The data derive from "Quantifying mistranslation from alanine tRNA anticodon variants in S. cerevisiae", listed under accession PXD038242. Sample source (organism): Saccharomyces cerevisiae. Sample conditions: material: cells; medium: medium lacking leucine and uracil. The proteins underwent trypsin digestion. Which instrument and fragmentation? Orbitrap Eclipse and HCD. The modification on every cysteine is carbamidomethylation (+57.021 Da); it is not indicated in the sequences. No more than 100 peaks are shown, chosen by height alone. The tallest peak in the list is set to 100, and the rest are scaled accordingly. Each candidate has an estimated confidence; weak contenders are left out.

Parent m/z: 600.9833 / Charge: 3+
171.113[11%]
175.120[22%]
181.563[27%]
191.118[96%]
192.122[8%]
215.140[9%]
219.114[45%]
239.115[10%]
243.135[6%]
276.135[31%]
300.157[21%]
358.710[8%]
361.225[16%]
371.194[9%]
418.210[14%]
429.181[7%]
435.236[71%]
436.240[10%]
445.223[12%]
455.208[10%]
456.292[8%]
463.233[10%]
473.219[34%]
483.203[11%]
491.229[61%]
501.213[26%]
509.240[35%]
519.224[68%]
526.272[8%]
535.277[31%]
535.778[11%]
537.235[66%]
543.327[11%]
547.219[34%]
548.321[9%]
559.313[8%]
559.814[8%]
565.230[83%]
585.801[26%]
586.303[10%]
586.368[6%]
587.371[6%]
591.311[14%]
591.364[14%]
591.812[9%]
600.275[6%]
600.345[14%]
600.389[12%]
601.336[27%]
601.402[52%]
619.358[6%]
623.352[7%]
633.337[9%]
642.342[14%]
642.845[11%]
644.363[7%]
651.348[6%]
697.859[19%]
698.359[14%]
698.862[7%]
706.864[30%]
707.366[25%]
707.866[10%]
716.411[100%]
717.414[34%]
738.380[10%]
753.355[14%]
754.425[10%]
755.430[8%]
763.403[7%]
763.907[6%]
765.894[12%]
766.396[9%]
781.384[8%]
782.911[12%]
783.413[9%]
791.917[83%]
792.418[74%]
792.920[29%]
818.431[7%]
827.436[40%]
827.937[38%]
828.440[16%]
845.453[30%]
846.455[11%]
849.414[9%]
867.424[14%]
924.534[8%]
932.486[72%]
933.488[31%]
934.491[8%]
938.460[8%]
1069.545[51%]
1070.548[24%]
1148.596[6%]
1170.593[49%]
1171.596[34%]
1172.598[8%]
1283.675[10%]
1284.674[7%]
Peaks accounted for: 175.120 -> y1, 435.236 -> y3, 548.321 -> y4, 619.358 -> y5, 716.411 -> y6, 358.710 -> y6(2+), 845.453 -> y7, 932.486 -> y8, 1069.545 -> y9, 535.277 -> y9(2+), 1170.593 -> y10, 585.801 -> y10(2+), 1283.675 -> y11, 642.342 -> y11(2+), 706.864 -> y12(2+), 763.403 -> y13(2+), 791.917 -> y14(2+), 827.436 -> y15(2+), 219.114 -> b2, 276.135 -> b3, 418.210 -> y3-NH3, 526.272 -> y9-H2O(2+), 633.337 -> y11-H2O(2+), 697.859 -> y12-H2O(2+), 782.911 -> y14-H2O(2+), 818.431 -> y15-H2O(2+), 191.118 -> a2, 171.113 -> internal GI, 215.140 -> internal IT, 239.115 -> internal TH, 243.135 -> internal IE, 300.157 -> internal GIE, 371.194 -> internal AGIE, 192.122 -> a2+i, 436.240 -> y3+i, 535.778 -> y9(2+)+i, 586.303 -> y10(2+)+i, 642.845 -> y11(2+)+i, 698.359 -> y12-H2O(2+)+i, 698.862 -> y12-H2O(2+)+2i, 707.366 -> y12(2+)+i, 707.866 -> y12(2+)+2i, 717.414 -> y6+i, 763.907 -> y13(2+)+i, 783.413 -> y14-H2O(2+)+i, 792.418 -> y14(2+)+i, 792.920 -> y14(2+)+2i, 827.937 -> y15(2+)+i, 828.440 -> y15(2+)+2i, 846.455 -> y7+i, 933.488 -> y8+i, 934.491 -> y8+2i, 1070.548 -> y9+i, 1171.596 -> y10+i, 1172.598 -> y10+2i, 1284.674 -> y11+i
Match: FAGIEITHSEPAIPYR, confident, 99%
Chemical formula: C83H125N21O24; Calculated monoisotopic mass: 1799.9206 Da; Error: +4.1 ppm; Matched intensity: 63%; Cleavages seen: 14 of 15; Source protein: Ribosome assembly protein 1 (RIA1, P53893)